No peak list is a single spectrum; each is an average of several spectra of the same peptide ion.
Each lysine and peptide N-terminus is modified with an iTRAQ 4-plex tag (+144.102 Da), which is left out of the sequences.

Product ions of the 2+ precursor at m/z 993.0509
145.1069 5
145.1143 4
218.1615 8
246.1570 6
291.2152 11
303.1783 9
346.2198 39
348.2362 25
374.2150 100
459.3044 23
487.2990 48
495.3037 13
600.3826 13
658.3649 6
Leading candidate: TGALLLDGNTLNYFGK (confidence 99%)
Modifications: only the fixed ones; Calculated mass: 1984.0873 Da; Organism: Arabidopsis thaliana
Marked peaks:
145.11 → cleaved tag
218.16 → a1
246.16 → b1
291.22 → y1
303.18 → b2
346.22 → a3
348.24 → y2
374.22 → b3
459.30 → a4
487.30 → b4
495.30 → y3
600.38 → b5
658.36 → y4

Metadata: The material is from Arabidopsis thaliana. Precursors were fragmented using HCD.